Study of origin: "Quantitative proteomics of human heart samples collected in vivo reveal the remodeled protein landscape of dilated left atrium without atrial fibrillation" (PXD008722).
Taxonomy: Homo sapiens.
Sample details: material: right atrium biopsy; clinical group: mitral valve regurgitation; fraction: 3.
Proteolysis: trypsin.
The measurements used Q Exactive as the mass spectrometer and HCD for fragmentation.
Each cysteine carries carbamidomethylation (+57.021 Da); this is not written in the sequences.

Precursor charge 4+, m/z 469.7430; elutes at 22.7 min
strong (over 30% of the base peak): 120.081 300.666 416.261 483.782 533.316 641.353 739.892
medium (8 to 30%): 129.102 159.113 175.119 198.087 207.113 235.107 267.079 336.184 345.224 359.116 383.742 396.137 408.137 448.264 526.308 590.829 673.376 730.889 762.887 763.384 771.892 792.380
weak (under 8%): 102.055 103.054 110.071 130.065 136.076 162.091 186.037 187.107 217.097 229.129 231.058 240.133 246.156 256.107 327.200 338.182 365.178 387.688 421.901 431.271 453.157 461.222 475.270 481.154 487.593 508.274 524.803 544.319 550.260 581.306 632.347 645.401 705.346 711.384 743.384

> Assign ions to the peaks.
175.12 = y1 +R; 327.20 = y5^2; 383.74 = y6^2 +I; 448.26 = y7^2 +E; 483.78 = y8^2 +A; 533.32 = y9^2 +V; 590.83 = y10^2 +D; 641.35 = y11^2 +T; 743.38 = y13^2 +GM(+15.99); 771.89 = y14^2 +G; 235.11 = b2 +FS; 508.27 = y4-NH3; 475.27 = y8-NH3^2; 524.80 = y9-NH3^2; 632.35 = y11-H2O^2; 711.38 = y13-CH4SO^2; 739.89 = y14-CH4SO^2; 762.89 = y14-H2O^2; 763.38 = y14-NH3^2; 217.10 = b2-H2O; 207.11 = a2; 159.11 = internal SV-CO; 187.11 = internal SV; 102.06 = imm E; 110.07 = imm H; 120.08 = imm F

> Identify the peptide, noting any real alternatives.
{"FSVGGM(+15.99)TDVAEIKGHRR": "99%"}

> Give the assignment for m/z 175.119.
mz=175.119; ion=y1; description=the last residue (R), charge 1+

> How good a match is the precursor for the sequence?
The m/z should be 469.7428 in theory, so the error is +0.4 ppm.

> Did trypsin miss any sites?
2 (after K13 and R16).